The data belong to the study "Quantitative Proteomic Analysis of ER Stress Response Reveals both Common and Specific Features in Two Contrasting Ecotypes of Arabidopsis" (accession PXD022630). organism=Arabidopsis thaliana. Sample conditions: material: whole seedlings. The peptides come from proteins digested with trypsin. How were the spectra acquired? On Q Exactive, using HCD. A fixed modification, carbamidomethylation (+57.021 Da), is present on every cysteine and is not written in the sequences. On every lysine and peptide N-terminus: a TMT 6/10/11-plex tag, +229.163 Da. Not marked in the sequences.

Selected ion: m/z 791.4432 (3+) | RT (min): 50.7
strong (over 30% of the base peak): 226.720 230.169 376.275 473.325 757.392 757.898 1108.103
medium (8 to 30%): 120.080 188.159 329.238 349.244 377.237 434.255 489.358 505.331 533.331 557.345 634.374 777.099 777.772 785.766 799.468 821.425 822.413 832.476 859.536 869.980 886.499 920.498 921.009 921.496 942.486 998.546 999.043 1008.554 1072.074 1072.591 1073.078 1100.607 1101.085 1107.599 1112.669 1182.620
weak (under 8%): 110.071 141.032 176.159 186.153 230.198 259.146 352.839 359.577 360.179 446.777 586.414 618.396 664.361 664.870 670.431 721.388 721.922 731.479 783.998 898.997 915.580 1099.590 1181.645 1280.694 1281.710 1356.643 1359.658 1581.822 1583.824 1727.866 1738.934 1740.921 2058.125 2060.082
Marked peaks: 376.275 -> y1 +K | 489.358 -> y2 +I | 618.396 -> y3 +E | 731.479 -> y4 +L | 859.536 -> y5 +Q | 1181.645 -> y8 +NAD[Cation:Na] | 1280.694 -> y9 +V | 1738.934 -> y13 | 869.980 -> y13 2+ | 920.498 -> y14 2+ +T | 998.546 -> y16 2+ +GV | 377.237 -> b1 +F | 434.255 -> b2 +G | 533.331 -> b3 +V | 634.374 -> b4 +T | 832.476 -> b6 +PT | 349.244 -> a1 | 505.331 -> a3 | 785.766 -> precursor-NH3 3+ | 120.080 -> imm. F | 230.169 -> intact tag | 921.009 -> y14 2+ M+1 | 921.496 -> y14 2+ M+2 | 999.043 -> y16 2+ M+1 | 1281.710 -> y9 M+1
Proposed sequence: FGVTPTFLVNADQLEIK with a sodium ion in place of a proton (+21.982 Da) (unlocalised)
Posterior probability: 90%
Close rivals: none